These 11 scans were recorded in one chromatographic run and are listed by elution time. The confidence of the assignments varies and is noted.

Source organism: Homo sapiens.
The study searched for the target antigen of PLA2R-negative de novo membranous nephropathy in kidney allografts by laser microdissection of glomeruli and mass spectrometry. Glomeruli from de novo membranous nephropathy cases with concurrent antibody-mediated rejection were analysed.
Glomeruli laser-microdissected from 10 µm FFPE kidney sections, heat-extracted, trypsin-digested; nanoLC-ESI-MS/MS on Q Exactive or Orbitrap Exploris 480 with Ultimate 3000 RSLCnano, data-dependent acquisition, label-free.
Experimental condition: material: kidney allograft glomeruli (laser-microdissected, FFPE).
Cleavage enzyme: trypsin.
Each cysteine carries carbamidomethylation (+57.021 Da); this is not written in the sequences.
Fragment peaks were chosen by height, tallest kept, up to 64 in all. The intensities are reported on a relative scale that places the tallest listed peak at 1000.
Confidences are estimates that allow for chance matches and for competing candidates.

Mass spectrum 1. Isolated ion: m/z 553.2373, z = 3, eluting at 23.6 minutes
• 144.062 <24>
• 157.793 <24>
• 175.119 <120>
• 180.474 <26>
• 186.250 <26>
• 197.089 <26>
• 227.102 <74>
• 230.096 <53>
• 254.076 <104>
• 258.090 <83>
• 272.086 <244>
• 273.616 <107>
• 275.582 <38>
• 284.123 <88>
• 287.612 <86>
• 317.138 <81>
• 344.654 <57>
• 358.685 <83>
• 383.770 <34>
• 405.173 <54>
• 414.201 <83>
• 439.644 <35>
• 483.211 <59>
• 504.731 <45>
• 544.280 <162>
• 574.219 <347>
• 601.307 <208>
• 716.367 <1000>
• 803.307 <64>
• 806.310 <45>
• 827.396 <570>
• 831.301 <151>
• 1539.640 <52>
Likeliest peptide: CRPCPCPEGPGSQR [90%]
Calculated mass: 1656.6919 Da; Bonds covered: 6 of 13; Source protein: Laminin subunit beta-2 (LAMB2, P55268)
Annotation: 827.40 is y8, 574.22 is b4, 601.31 is y6, 544.28 is y5, 831.30 is b6, 175.12 is y1, 284.12 is int(PEG), 287.61 is b4^2, 414.20 is y8^2, 258.09 is int(PC), 317.14 is b2, 227.10 is int(PE), 803.31 is a6, 230.10 is int(PC-28)

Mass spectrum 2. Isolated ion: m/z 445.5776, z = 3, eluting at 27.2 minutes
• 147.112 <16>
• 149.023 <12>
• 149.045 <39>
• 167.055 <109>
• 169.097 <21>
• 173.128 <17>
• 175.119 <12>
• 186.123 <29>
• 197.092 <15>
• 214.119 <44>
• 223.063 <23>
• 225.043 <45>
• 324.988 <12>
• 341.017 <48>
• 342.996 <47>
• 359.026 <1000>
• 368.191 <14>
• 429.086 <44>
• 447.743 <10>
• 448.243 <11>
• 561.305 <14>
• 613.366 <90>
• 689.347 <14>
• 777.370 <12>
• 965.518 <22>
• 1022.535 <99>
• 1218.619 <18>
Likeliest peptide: VNVGAGSHPNK(fo)VK [85%]
Calculated mass: 1333.7102 Da; Bonds covered: 6 of 12; Source protein: Filamin-A (FLNA, P21333)
Annotation: 1022.54 is y10, 613.37 is y5, 214.12 is b2, 186.12 is a2, 965.52 is y9, 1218.62 is y12-17, 147.11 is y1, 197.09 is b2-17, 561.31 is y11^2, 448.24 is y8^2 isotope, 447.74 is y8^2

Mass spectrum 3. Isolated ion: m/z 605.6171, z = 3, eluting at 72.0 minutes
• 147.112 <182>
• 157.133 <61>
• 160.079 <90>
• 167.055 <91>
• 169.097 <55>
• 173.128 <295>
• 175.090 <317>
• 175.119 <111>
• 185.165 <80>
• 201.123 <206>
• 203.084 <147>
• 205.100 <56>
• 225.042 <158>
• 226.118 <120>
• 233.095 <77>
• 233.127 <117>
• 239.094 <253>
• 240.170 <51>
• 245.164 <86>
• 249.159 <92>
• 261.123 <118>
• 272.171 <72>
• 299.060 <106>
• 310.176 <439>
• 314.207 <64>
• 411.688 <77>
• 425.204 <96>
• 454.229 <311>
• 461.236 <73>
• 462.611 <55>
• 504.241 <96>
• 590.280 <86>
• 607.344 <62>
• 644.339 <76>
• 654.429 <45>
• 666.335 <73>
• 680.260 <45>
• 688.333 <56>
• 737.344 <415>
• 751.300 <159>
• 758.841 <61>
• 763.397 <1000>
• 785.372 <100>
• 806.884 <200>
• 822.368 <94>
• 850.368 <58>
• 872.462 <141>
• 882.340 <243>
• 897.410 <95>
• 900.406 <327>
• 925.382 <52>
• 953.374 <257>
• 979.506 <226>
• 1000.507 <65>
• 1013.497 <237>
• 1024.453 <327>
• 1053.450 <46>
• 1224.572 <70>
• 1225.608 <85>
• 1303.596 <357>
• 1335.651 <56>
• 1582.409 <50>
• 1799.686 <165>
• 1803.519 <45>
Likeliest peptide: MAPYQGPDAVPGALDYK with a sodium ion in place of a proton (+21.982 Da) (unlocalised) [90%]
Source protein: Alpha-actinin-4 (ACTN4, O43707)
Annotation: 763.40 is y7, 310.18 is y2, 175.09 is a2, 454.23 is int(PGALD), 953.37 is b9, 882.34 is b8, 806.88 is y15^2, 147.11 is y1, 203.08 is b2, 226.12 is int(PGA), 425.20 is y3, 666.34 is y6, 1224.57 is y12, 925.38 is a9, 680.26 is int(PYQGPD(na))

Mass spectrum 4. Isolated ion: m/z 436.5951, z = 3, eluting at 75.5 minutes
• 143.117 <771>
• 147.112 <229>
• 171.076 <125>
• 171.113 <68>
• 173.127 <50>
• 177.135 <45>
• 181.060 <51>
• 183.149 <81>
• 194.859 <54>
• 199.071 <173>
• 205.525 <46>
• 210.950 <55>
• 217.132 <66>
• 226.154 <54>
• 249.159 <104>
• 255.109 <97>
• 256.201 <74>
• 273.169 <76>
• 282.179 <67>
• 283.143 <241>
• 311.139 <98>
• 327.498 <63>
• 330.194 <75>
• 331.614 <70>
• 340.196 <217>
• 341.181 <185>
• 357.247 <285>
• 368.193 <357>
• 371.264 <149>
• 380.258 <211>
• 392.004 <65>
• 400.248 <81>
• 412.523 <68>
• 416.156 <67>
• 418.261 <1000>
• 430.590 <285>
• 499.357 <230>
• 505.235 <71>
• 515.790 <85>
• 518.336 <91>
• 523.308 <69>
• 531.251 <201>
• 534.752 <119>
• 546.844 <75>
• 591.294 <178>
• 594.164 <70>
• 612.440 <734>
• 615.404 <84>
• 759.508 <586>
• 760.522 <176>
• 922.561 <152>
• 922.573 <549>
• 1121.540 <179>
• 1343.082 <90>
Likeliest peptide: QSGLYFIK(me)PLK [55%]; QSGLYFIKPLK(me) [30%]
The fragments leave the site open.
Source protein: Fibrinogen gamma chain (FGG, P02679)
Annotation (top candidate): 143.12 is int(GL-28), 612.44 is y5, 759.51 is y6, 922.57 is y7, 368.19 is b4-18, 357.25 is y3, 430.59 is precursor-18^3, 283.14 is int(YF-28), 499.36 is y4, 147.11 is y1, 380.26 is y6^2, 531.25 is b5-18, 199.07 is b2-17, 311.14 is int(YF), 255.11 is b3-18, 515.79 is b9-18^2, 546.84 is y9^2, 256.20 is int(IK(me)), 171.11 is int(GL)

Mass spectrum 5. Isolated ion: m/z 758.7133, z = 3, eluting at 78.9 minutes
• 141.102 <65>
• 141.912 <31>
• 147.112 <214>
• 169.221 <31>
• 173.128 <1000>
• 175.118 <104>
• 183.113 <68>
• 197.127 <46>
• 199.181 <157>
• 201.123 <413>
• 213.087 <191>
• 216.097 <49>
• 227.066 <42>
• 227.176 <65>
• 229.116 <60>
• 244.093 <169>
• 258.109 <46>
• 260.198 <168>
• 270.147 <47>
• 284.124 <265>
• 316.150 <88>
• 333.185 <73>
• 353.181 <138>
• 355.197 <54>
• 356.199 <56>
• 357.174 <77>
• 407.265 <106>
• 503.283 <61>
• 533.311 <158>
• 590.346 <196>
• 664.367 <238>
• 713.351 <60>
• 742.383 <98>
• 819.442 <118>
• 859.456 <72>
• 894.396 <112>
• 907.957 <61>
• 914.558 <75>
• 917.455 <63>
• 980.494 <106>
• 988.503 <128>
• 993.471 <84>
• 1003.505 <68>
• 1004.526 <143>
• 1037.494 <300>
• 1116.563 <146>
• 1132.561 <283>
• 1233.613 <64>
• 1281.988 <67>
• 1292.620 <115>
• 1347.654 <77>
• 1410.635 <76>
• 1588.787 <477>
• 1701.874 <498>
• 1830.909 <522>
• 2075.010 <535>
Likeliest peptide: SLDQEIARPLENEN(deam)QEFLK [55%]; SLDQEIARPLEN(deam)ENQEFLK [35%]
The fragments leave the site open.
Source protein: Nestin (NES, P48681)
Annotation (top candidate): 173.13 is a2, 1830.91 is y15, 1701.87 is y14, 1588.79 is y13, 201.12 is b2, 1037.49 is y17^2, 664.37 is y5, 147.11 is y1, 244.09 is int(DQ), 260.20 is y2, 407.27 is y3, 316.15 is b3, 357.17 is int(LDQ), 183.11 is b2-18, 229.12 is int(LD), 216.10 is int(DQ-28), 258.11 is int(QE)

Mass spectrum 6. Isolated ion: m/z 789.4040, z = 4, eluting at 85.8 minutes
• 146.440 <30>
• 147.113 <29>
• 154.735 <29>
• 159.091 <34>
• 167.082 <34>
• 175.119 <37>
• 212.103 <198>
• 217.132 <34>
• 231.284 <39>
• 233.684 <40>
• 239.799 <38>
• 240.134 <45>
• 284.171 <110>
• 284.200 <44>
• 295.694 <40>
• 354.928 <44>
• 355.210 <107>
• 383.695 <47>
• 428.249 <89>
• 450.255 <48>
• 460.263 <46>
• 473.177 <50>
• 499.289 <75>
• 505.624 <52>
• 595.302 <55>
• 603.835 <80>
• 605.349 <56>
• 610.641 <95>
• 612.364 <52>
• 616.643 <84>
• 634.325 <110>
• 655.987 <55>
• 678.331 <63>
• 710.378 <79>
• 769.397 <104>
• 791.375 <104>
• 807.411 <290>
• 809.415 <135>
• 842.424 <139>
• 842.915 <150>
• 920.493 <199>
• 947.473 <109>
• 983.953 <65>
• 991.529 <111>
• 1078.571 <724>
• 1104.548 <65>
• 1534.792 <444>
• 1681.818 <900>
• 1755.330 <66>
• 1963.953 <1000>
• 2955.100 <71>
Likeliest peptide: K(me)VADALTNAVAHVDDM(ox)PNALSALSDLHAHK [60%]; K(me)VADALTNAVAHVDDMP(ox)NALSALSDLHAHK [20%]; KVAD(me)ALTNAVAHVDDM(ox)PNALSALSDLHAHK [10%]
The fragments leave the site open.
Source protein: Hemoglobin subunit alpha (HBA1, P69905)
Annotation (top candidate): 1963.95 is b19, 1681.82 is b16, 1078.57 is y10, 1534.79 is b15, 807.41 is y7, 920.49 is y8, 212.10 is int(PN), 991.53 is y9, 284.17 is y2, 355.21 is y3, 428.25 is b4, 710.38 is b14^2, 499.29 is b5, 605.35 is y5, 612.36 is b6, 147.11 is y1

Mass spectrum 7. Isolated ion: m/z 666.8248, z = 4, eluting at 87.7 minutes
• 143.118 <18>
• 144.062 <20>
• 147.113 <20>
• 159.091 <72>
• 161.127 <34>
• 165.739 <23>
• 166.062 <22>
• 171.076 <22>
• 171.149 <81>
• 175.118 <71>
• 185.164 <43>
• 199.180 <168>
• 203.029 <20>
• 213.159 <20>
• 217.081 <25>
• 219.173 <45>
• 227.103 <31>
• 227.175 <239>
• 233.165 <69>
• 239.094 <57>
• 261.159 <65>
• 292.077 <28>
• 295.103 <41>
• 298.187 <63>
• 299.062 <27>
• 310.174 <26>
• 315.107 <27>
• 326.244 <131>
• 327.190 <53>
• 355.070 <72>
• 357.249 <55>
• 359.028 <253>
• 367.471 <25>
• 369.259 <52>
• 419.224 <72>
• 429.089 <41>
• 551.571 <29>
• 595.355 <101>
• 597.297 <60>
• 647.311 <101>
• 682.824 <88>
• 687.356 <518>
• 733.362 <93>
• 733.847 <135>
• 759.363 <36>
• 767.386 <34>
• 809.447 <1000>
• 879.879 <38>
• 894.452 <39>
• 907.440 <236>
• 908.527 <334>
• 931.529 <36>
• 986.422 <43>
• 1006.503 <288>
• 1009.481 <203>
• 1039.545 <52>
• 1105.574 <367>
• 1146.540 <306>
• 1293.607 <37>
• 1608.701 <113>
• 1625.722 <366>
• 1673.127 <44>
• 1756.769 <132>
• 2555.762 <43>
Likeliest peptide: LVRPEVDVMCTAFHDNEETFLK(me) [65%]; LVRPEVDVMCTAFHDNE(me)ETFLK [10%]; LVRPEVDVMCTAFHDNEE(me)TFLK [10%]
The fragments leave the site open.
Source protein: Albumin (ALB, P02768)
Annotation (top candidate): 809.45 is b7, 1625.72 is y13, 908.53 is b8, 1146.54 is y9, 1009.48 is y8, 1756.77 is y14, 1608.70 is y13-17, 595.36 is b5, 647.31 is y10^2, 733.36 is y12^2, 682.82 is y11^2, 233.17 is int(FL-28), 261.16 is int(FL), 298.19 is b5^2, 369.26 is b3, 1039.55 is b9, 185.16 is a2, 894.45 is y7, 1293.61 is y10, 161.13 is y1, 227.10 is int(PE), 292.08 is int(MC), 213.16 is b2, 143.12 is y1-18

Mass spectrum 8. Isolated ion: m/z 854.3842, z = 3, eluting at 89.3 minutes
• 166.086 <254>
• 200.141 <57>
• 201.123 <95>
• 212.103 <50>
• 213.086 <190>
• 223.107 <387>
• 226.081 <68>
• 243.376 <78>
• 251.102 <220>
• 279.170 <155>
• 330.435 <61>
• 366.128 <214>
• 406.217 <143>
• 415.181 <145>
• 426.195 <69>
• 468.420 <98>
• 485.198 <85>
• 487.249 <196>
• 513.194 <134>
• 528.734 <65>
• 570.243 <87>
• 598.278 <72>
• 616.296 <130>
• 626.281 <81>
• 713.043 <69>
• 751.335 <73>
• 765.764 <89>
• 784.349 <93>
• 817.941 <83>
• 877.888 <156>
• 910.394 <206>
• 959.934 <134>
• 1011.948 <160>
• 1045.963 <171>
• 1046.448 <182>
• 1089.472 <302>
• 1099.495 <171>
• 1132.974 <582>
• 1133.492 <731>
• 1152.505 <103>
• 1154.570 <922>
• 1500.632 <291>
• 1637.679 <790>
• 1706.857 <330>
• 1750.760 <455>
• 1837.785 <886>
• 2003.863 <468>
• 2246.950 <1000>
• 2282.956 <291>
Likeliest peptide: SYDFISHCAAQGYHISPSSSSLF [90%]
Calculated mass: 2560.1329 Da; Bonds covered: 10 of 22; Source protein: Laminin subunit alpha-5 (LAMA5, O15230)
Annotation: 1837.79 is b16, 1637.68 is b14, 1132.97 is b21-18^2, 2003.86 is b18-18, 1750.76 is b15, 223.11 is a2, 1089.47 is b20-18^2, 1500.63 is b13, 2282.96 is b21, 166.09 is y1, 251.10 is b2, 366.13 is b3, 910.39 is b16-18^2, 1046.45 is b19-17^2, 1045.96 is b19-18^2, 279.17 is y2, 513.19 is b4, 201.12 is int(IS), 626.28 is b5

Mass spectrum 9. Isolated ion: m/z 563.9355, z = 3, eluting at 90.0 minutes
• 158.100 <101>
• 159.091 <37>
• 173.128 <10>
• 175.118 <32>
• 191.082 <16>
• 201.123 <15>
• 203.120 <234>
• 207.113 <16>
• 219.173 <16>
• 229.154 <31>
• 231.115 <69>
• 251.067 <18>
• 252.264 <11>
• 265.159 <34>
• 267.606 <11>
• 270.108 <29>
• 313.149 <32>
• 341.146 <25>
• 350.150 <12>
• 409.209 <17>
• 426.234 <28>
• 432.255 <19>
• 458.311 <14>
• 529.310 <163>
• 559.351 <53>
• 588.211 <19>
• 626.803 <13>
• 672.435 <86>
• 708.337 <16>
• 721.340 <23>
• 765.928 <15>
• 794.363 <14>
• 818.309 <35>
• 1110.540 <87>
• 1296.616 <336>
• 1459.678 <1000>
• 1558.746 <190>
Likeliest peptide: MVYWTDITEPSIGR + a sodium ion in place of a proton (+21.982 Da) (site open) [90%]
Source protein: Nidogen-1 (NID1, P14543)
Annotation: 1459.68 is y12, 1296.62 is y11, 203.12 is a2, 1558.75 is y13, 529.31 is y5, 1110.54 is y10, 231.12 is b2, 159.09 is imm(W), 818.31 is b6, 265.16 is y5^2, 175.12 is y1, 721.34 is y12-18^2, 432.26 is y4, 201.12 is int(SI), 350.15 is int(YW), 173.13 is int(SI-28)

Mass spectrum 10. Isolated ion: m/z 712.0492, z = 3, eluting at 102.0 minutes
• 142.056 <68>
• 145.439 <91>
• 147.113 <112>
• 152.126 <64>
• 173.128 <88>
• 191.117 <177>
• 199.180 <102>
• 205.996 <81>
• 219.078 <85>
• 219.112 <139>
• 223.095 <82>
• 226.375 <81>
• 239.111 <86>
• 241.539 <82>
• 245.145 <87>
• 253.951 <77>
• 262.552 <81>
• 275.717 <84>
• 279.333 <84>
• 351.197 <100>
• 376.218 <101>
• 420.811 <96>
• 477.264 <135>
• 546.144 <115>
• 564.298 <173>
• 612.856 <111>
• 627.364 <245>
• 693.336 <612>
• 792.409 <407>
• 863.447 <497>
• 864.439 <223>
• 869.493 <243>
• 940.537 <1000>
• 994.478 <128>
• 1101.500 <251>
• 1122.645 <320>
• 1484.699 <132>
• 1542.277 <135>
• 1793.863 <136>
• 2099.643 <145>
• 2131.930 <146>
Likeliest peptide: K(me)ELLELEALSMAVESTGTAK [60%]; KE(me)LLELEALSMAVESTGTAK [15%]; KELLE(me)LEALSMAVESTGTAK [15%]
The fragments leave the site open.
Source protein: Major vault protein (MVP, Q14764)
Annotation (top candidate): 940.54 is b8, 693.34 is y7, 863.45 is y9, 792.41 is y8, 1122.65 is b10-18, 627.36 is b5, 869.49 is b7, 564.30 is y6, 477.26 is y5, 994.48 is y10, 147.11 is y1, 376.22 is y4, 219.08 is int(SM)

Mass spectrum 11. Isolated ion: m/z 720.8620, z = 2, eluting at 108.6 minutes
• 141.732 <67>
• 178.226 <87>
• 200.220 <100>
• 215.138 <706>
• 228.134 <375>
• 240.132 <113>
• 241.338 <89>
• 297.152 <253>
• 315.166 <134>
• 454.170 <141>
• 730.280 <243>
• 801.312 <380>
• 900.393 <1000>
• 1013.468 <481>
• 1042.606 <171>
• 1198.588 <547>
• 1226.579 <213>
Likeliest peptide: LGGSLIVAFEGCPV with a sodium ion in place of a proton (+21.982 Da) (unlocalised) [90%]
Source protein: Destrin (DSTN, P60981)
Annotation: 900.39 is y8, 215.14 is y2, 1198.59 is a12, 1013.47 is y9, 801.31 is y7, 228.13 is b3, 297.15 is b4-18, 730.28 is y6, 1226.58 is b12, 315.17 is b4